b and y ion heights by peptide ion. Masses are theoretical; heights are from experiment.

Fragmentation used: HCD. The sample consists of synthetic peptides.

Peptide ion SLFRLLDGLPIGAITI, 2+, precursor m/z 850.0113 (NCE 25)
mz 132.102 | RelativeIntensity 3 | ion y1
mz 201.123 | RelativeIntensity 1 | ion b2
mz 233.150 | RelativeIntensity 55 | ion y2
mz 346.234 | RelativeIntensity 8 | ion y3
mz 474.292 | RelativeIntensity 4 | ion y5
mz 504.293 | RelativeIntensity 3 | ion b4
mz 508.300 | RelativeIntensity 9 | ion b9++
mz 556.827 | RelativeIntensity 19 | ion b10++
mz 613.369 | RelativeIntensity 7 | ion b11++
mz 617.377 | RelativeIntensity 3 | ion b5
mz 641.880 | RelativeIntensity 35 | ion b12++
mz 677.398 | RelativeIntensity 37 | ion b13++
mz 684.429 | RelativeIntensity 45 | ion y7
mz 730.461 | RelativeIntensity 10 | ion b6
mz 733.940 | RelativeIntensity 4 | ion b14++
mz 784.464 | RelativeIntensity 17 | ion b15++
mz 797.513 | RelativeIntensity 1 | ion y8
mz 845.488 | RelativeIntensity 21 | ion b7
mz 902.509 | RelativeIntensity 5 | ion b8
mz 1015.594 | RelativeIntensity 100 | ion b9
mz 1112.646 | RelativeIntensity 1 | ion b10
mz 1225.730 | RelativeIntensity 24 | ion b11
mz 1282.752 | RelativeIntensity 8 | ion b12
mz 1353.789 | RelativeIntensity 36 | ion b13
mz 1466.873 | RelativeIntensity 18 | ion b14

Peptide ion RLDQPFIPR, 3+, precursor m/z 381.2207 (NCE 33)
mz 136.589 | RelativeIntensity 1 | ion y2++
mz 175.119 | RelativeIntensity 57 | ion y1
mz 270.192 | RelativeIntensity 9 | ion b2
mz 272.172 | RelativeIntensity 80 | ion y2
mz 315.192 | RelativeIntensity 10 | ion y5++
mz 385.219 | RelativeIntensity 100 | ion b3
mz 385.256 | RelativeIntensity 23 | ion y3
mz 513.278 | RelativeIntensity 84 | ion b4
mz 532.324 | RelativeIntensity 58 | ion y4
mz 629.377 | RelativeIntensity 30 | ion y5
mz 757.399 | RelativeIntensity 5 | ion b6

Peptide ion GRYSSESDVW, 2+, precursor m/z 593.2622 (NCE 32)
mz 205.097 | RelativeIntensity 24 | ion y1
mz 304.166 | RelativeIntensity 3 | ion y2
mz 340.654 | RelativeIntensity 1 | ion b6++
mz 441.683 | RelativeIntensity 1 | ion b8++
mz 464.225 | RelativeIntensity 1 | ion b4
mz 551.257 | RelativeIntensity 2 | ion b5
mz 680.300 | RelativeIntensity 5 | ion b6
mz 767.332 | RelativeIntensity 2 | ion b7
mz 882.359 | RelativeIntensity 100 | ion b8
mz 981.427 | RelativeIntensity 26 | ion b9

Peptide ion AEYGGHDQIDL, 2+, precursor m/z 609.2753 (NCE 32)
mz 132.102 | RelativeIntensity 52 | ion y1
mz 201.087 | RelativeIntensity 93 | ion b2
mz 247.129 | RelativeIntensity 100 | ion y2
mz 364.150 | RelativeIntensity 3 | ion b3
mz 429.672 | RelativeIntensity 5 | ion b8++
mz 615.252 | RelativeIntensity 15 | ion b6
mz 730.279 | RelativeIntensity 30 | ion b7
mz 740.357 | RelativeIntensity 7 | ion y6
mz 797.379 | RelativeIntensity 5 | ion y7
mz 854.400 | RelativeIntensity 25 | ion y8
mz 858.338 | RelativeIntensity 94 | ion b8
mz 971.422 | RelativeIntensity 55 | ion b9
mz 1017.464 | RelativeIntensity 53 | ion y9
mz 1086.449 | RelativeIntensity 45 | ion b10

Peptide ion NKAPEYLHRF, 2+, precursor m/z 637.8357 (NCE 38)
mz 166.086 | RelativeIntensity 42 | ion y1
mz 243.145 | RelativeIntensity 32 | ion b2
mz 314.182 | RelativeIntensity 41 | ion b3
mz 322.187 | RelativeIntensity 12 | ion y2
mz 459.246 | RelativeIntensity 9 | ion y3
mz 572.330 | RelativeIntensity 6 | ion y4
mz 735.394 | RelativeIntensity 21 | ion y5
mz 864.436 | RelativeIntensity 7 | ion y6
mz 961.489 | RelativeIntensity 100 | ion y7
mz 1032.526 | RelativeIntensity 46 | ion y8

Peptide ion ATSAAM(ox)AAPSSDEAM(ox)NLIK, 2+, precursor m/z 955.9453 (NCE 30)
mz 147.113 | RelativeIntensity 2 | ion y1
mz 173.092 | RelativeIntensity 2 | ion b2
mz 260.124 | RelativeIntensity 2 | ion b3
mz 260.197 | RelativeIntensity 2 | ion y2
mz 331.161 | RelativeIntensity 5 | ion b4
mz 402.198 | RelativeIntensity 8 | ion b5
mz 487.324 | RelativeIntensity 3 | ion y4
mz 549.234 | RelativeIntensity 7 | ion b6
mz 610.795 | RelativeIntensity 2 | ion y11++
mz 620.271 | RelativeIntensity 13 | ion b7
mz 634.359 | RelativeIntensity 2 | ion y5
mz 691.308 | RelativeIntensity 12 | ion b8
mz 705.396 | RelativeIntensity 3 | ion y6
mz 755.350 | RelativeIntensity 1 | ion y14++
mz 834.439 | RelativeIntensity 3 | ion y7
mz 949.466 | RelativeIntensity 3 | ion y8
mz 1036.498 | RelativeIntensity 4 | ion y9
mz 1123.530 | RelativeIntensity 3 | ion y10
mz 1220.583 | RelativeIntensity 100 | ion y11
mz 1291.620 | RelativeIntensity 22 | ion y12
mz 1362.657 | RelativeIntensity 13 | ion y13
mz 1509.692 | RelativeIntensity 4 | ion y14
mz 1580.729 | RelativeIntensity 2 | ion y15

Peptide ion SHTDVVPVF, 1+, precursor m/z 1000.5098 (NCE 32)
mz 225.098 | RelativeIntensity 44 | ion b2
mz 326.146 | RelativeIntensity 15 | ion b3
mz 362.207 | RelativeIntensity 9 | ion y3
mz 441.173 | RelativeIntensity 53 | ion b4
mz 461.276 | RelativeIntensity 3 | ion y4
mz 540.241 | RelativeIntensity 100 | ion b5
mz 639.310 | RelativeIntensity 55 | ion b6
mz 736.362 | RelativeIntensity 2 | ion b7
mz 835.431 | RelativeIntensity 3 | ion b8

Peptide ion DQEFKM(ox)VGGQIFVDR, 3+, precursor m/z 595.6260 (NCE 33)
mz 175.119 | RelativeIntensity 28 | ion y1
mz 244.093 | RelativeIntensity 36 | ion b2
mz 268.645 | RelativeIntensity 4 | ion y4++
mz 290.146 | RelativeIntensity 11 | ion y2
mz 325.187 | RelativeIntensity 2 | ion y5++
mz 373.135 | RelativeIntensity 16 | ion b3
mz 389.214 | RelativeIntensity 28 | ion y3
mz 398.171 | RelativeIntensity 2 | ion b6++
mz 476.216 | RelativeIntensity 2 | ion b8++
mz 504.726 | RelativeIntensity 2 | ion b9++
mz 520.204 | RelativeIntensity 6 | ion b4
mz 536.283 | RelativeIntensity 100 | ion y4
mz 568.756 | RelativeIntensity 2 | ion b10++
mz 633.337 | RelativeIntensity 8 | ion y11++
mz 648.299 | RelativeIntensity 4 | ion b5
mz 649.367 | RelativeIntensity 49 | ion y5
mz 706.871 | RelativeIntensity 5 | ion y12++
mz 771.393 | RelativeIntensity 4 | ion y13++
mz 777.425 | RelativeIntensity 6 | ion y6
mz 795.334 | RelativeIntensity 7 | ion b6
mz 834.447 | RelativeIntensity 16 | ion y7
mz 891.468 | RelativeIntensity 26 | ion y8
mz 894.403 | RelativeIntensity 5 | ion b7
mz 951.424 | RelativeIntensity 1 | ion b8
mz 990.537 | RelativeIntensity 9 | ion y9
mz 1008.445 | RelativeIntensity 2 | ion b9
mz 1136.504 | RelativeIntensity 4 | ion b10
mz 1137.572 | RelativeIntensity 5 | ion y10

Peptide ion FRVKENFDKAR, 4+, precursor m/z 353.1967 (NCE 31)
mz 175.119 | RelativeIntensity 56 | ion y1
mz 187.629 | RelativeIntensity 7 | ion y3++
mz 245.143 | RelativeIntensity 2 | ion y4++
mz 246.156 | RelativeIntensity 100 | ion y2
mz 266.174 | RelativeIntensity 2 | ion b4++
mz 304.177 | RelativeIntensity 43 | ion b2
mz 318.677 | RelativeIntensity 13 | ion y5++
mz 330.695 | RelativeIntensity 11 | ion b5++
mz 374.251 | RelativeIntensity 51 | ion y3
mz 375.698 | RelativeIntensity 9 | ion y6++
mz 387.716 | RelativeIntensity 18 | ion b6++
mz 403.245 | RelativeIntensity 19 | ion b3
mz 421.570 | RelativeIntensity 9 | ion y10+++
mz 440.220 | RelativeIntensity 8 | ion y7++
mz 461.251 | RelativeIntensity 7 | ion b7++
mz 489.278 | RelativeIntensity 30 | ion y4
mz 504.267 | RelativeIntensity 14 | ion y8++
mz 518.764 | RelativeIntensity 11 | ion b8++
mz 531.340 | RelativeIntensity 14 | ion b4
mz 618.330 | RelativeIntensity 3 | ion b10++
mz 636.346 | RelativeIntensity 13 | ion y5
mz 660.383 | RelativeIntensity 7 | ion b5
mz 750.389 | RelativeIntensity 4 | ion y6
mz 774.426 | RelativeIntensity 5 | ion b6
mz 879.432 | RelativeIntensity 3 | ion y7

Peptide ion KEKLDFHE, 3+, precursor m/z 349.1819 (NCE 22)
mz 148.060 | RelativeIntensity 100 | ion y1
mz 250.166 | RelativeIntensity 4 | ion b4++
mz 258.145 | RelativeIntensity 6 | ion b2
mz 285.119 | RelativeIntensity 19 | ion y2
mz 307.679 | RelativeIntensity 11 | ion b5++
mz 330.653 | RelativeIntensity 4 | ion y5++
mz 386.240 | RelativeIntensity 6 | ion b3
mz 394.701 | RelativeIntensity 23 | ion y6++
mz 432.188 | RelativeIntensity 55 | ion y3
mz 449.743 | RelativeIntensity 51 | ion b7++
mz 459.222 | RelativeIntensity 87 | ion y7++
mz 547.215 | RelativeIntensity 64 | ion y4
mz 660.299 | RelativeIntensity 36 | ion y5
mz 761.419 | RelativeIntensity 4 | ion b6

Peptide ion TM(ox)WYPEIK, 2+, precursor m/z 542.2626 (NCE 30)
mz 147.113 | RelativeIntensity 17 | ion y1
mz 249.090 | RelativeIntensity 55 | ion b2
mz 260.197 | RelativeIntensity 34 | ion y2
mz 389.239 | RelativeIntensity 3 | ion y3
mz 418.221 | RelativeIntensity 1 | ion y6++
mz 435.170 | RelativeIntensity 16 | ion b3
mz 486.292 | RelativeIntensity 100 | ion y4
mz 491.739 | RelativeIntensity 8 | ion y7++
mz 598.233 | RelativeIntensity 6 | ion b4
mz 649.356 | RelativeIntensity 37 | ion y5
mz 824.328 | RelativeIntensity 2 | ion b6
mz 835.435 | RelativeIntensity 90 | ion y6
mz 982.470 | RelativeIntensity 4 | ion y7

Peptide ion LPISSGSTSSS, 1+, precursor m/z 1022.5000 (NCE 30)
mz 211.144 | RelativeIntensity 100 | ion b2
mz 324.228 | RelativeIntensity 37 | ion b3
mz 381.162 | RelativeIntensity 15 | ion y4
mz 411.260 | RelativeIntensity 53 | ion b4
mz 498.292 | RelativeIntensity 24 | ion b5
mz 555.314 | RelativeIntensity 33 | ion b6
mz 612.247 | RelativeIntensity 22 | ion y7
mz 642.346 | RelativeIntensity 37 | ion b7
mz 699.279 | RelativeIntensity 63 | ion y8
mz 743.393 | RelativeIntensity 28 | ion b8
mz 830.425 | RelativeIntensity 21 | ion b9
mz 909.416 | RelativeIntensity 66 | ion y10
mz 917.457 | RelativeIntensity 16 | ion b10